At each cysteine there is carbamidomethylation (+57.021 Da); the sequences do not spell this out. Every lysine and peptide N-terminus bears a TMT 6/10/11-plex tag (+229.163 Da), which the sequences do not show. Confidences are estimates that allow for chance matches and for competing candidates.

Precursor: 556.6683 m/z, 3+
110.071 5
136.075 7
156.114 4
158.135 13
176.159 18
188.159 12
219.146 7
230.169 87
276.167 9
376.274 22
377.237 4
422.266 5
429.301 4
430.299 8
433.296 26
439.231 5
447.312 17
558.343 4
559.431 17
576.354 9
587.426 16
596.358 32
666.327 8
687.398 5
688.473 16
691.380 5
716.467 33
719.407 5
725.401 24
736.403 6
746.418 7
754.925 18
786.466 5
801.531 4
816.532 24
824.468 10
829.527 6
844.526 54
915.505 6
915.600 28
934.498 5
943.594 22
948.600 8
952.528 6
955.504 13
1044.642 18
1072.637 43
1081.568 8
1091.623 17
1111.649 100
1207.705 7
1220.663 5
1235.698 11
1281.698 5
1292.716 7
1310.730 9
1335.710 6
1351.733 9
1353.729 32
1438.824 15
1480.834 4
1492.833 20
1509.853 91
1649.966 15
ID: KEQVEYGK
Chance of being right: 99%
PTMs: only the fixed ones
Calculated monoisotopic mass: 1666.9863 Da
Intensity explained: 49%
From protein: Succinate dehydrogenase [ubiquinone] iron-sulfur subunit, mitochondrial (NEMVEDRAFT_v1g181975, A7RU24)
Protein positions: 161-168
Species: Nematostella vectensis
Precursor neutral mass: 1666.983 Da
Order taken from the database: none
Interpreted peaks:
136.08 → immonium Y
230.17 → cleaved tag
376.27 → y1
433.30 → y2
559.43 → a1
587.43 → b1
596.36 → y3
688.47 → a2
716.47 → b2
725.40 → y4
816.53 → a3
824.47 → y5
844.53 → b3
915.60 → a4
943.59 → b4
952.53 → y6
1044.64 → a5
1072.64 → b5
1081.57 → y7
1207.71 → a6
1235.70 → b6
1292.72 → b7

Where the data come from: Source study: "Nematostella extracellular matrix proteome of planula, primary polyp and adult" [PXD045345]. The specimen is from Nematostella vectensis. Sample details: material: decellularized mesoglea (extracellular matrix). Proteolysis: trypsin. MS instrument: Q Exactive.